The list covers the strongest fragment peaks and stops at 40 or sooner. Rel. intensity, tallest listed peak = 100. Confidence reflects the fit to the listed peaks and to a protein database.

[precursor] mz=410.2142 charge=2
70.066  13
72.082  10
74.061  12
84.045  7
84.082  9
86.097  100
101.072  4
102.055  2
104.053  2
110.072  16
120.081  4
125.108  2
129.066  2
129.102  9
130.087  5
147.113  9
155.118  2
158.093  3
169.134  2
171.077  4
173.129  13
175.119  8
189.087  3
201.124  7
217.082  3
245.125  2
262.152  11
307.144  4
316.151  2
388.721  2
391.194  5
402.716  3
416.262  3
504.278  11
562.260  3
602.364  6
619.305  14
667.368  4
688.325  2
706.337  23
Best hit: LSDLESR - 99%
Modified residues: none; Monoisotopic mass: 818.4134 Da; Precursor mass error: +0.5 ppm; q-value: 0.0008; Observed mass: 818.414 Da; Residues the ladder does not order: none
Fragment assignments: imm. E-H2O at 84.045; imm. L/I at 86.097; imm. E at 102.055; y1-NH3 at 158.093; a2 at 173.129; y1 at 175.119; internal-ES-CO at 189.087; b2 at 201.124; internal-ES at 217.082; y2-NH3 at 245.125; y2 at 262.152; b3 at 316.151; y3 at 391.194; y4 at 504.278; y5 at 619.305; y6-H2O at 688.325; y6 at 706.337

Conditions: The protein sample was treated with trypsin for digestion. Note that fragmentation was by HCD.